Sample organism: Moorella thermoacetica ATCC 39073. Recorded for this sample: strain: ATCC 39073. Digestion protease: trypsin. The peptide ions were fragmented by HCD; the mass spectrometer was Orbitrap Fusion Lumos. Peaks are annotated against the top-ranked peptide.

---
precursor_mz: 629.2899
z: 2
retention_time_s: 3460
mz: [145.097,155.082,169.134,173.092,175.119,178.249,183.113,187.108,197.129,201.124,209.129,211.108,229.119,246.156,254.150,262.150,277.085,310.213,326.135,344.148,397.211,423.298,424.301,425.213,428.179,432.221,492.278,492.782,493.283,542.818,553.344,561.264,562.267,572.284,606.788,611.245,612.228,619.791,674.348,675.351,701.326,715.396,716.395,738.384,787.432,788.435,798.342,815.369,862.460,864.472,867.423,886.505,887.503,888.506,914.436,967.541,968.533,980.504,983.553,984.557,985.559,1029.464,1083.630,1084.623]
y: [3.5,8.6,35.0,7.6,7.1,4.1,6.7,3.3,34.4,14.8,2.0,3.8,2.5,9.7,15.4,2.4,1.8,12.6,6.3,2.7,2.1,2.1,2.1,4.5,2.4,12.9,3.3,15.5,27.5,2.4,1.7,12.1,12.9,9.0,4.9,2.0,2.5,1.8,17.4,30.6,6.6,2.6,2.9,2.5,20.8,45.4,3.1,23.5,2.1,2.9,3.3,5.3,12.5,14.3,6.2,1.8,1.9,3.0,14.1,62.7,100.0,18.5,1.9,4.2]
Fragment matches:
  175.119 y1 +R
  262.150 y2 +S
  425.213 y3 +Y
  572.284 y4 +F
  701.326 y5 +E
  815.369 y6 +N
  914.436 y7 +V
  1029.464 y8 +D
  229.119 b2 +EV
  344.148 b3 +D
  798.342 y6-NH3
  211.108 b2-H2O
  326.135 b3-H2O
  201.124 a2
Best hit: EVDVNEFYSR
Match confidence: 0.99
Could also be: none found
Modified residues: none | Theoretical neutral mass: 1256.5673 Da | Share of listed intensity explained: 16% | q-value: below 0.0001 | Precursor neutral mass: 1256.565 Da | Order not shown by the fragments: E1-V2
Likely interfering peptide: ATVPVILEGEAR/2 at m/z 627.86, with b2 173.092, y2 246.156, y4 432.221, y5 561.264, y6 674.348, y7 787.432, y8 886.505, y9 983.553